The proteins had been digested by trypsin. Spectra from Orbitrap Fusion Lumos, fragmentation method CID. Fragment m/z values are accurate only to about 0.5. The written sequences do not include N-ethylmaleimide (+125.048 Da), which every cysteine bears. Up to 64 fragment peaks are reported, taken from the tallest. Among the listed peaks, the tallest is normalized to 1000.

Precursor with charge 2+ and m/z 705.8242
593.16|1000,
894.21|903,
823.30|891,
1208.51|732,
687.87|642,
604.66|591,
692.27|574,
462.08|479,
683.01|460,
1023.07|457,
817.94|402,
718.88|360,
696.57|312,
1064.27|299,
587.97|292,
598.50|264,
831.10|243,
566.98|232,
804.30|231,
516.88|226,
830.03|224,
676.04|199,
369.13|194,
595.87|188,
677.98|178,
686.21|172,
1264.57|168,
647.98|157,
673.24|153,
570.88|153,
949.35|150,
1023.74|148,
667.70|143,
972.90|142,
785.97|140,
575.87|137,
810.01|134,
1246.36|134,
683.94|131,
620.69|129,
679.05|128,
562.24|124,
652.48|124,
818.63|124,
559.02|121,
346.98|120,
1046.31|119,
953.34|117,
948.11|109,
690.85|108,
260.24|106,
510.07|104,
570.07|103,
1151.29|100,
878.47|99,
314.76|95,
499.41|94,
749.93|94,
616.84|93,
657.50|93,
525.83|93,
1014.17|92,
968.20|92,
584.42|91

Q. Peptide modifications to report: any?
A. No.

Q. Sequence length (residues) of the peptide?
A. Residues: 13.

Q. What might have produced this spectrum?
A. AMGQEAMVMDSIK 0.99

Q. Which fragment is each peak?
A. y3+ = 346.98 | y4+ = 462.08 | b5+ = 516.88 | b6-H2O+ = 570.07 | b6+ = 587.97 | y5+ = 593.16 | y11++ = 604.66 | y6+ = 692.27 | p-H2O++ = 696.57 | b7+ = 718.88 | b8+ = 817.94 | y7+ = 823.30 | y8+ = 894.21 | b9+ = 949.35 | y9+ = 1023.07 | b10-H2O+ = 1046.31 | b10+ = 1064.27 | b11+ or y10+ = 1151.29 | y11+ = 1208.51 | b12-H2O+ = 1246.36

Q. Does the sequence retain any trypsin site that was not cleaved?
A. None.

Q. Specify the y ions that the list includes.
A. y3, y4, y5, y6, y7, y8, y9 and y11.

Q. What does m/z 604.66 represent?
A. m/z 604.66 is y11++: the last 11 residues (GQEAMVMDSIK), charge 2+.